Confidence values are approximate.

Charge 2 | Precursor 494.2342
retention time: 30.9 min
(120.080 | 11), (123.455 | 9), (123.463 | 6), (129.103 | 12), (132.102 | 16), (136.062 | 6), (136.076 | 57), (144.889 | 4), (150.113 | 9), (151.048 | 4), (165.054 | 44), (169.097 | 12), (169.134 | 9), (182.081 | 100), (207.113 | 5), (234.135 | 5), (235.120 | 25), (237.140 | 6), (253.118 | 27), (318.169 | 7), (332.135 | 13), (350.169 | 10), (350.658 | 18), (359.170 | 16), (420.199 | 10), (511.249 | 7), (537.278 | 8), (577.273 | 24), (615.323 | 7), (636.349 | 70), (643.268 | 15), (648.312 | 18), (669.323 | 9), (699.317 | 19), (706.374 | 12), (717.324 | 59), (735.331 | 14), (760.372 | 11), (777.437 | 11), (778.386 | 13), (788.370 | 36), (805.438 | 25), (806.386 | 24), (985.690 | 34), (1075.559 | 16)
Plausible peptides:
#1 HPDINASAY	firm, 99%
Modifications: none | Chemical formula: C43H62N12O15 | Theoretical neutral mass: 986.4458 Da | Mass error: +8.2 ppm | Cleavages seen: 5 of 8
Peak identities: 136.076 = immonium Y; 182.081 = y1; 235.120 = b2; 253.118 = y2; 332.135 = b3-H2O; 359.170 = b7-H2O++; 511.249 = internal PDINA; 577.273 = b5; 648.312 = b6; 717.324 = b7-H2O; 778.386 = a8; 788.370 = b8-H2O; 806.386 = b8

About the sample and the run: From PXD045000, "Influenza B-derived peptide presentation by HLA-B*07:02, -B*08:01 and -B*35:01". Taxon: Homo sapiens. Experimental condition: strain: C1R.B*35:01; material: B-lymphoblastoid cells; genotype: transfected with HLA-B*35:01; treatment: uninfected; extract: HLA class I peptides immunopurified with W6/32 antibody; fraction: pool 9. Enzyme: none (no digestion step). Instrument of acquisition: Q Exactive.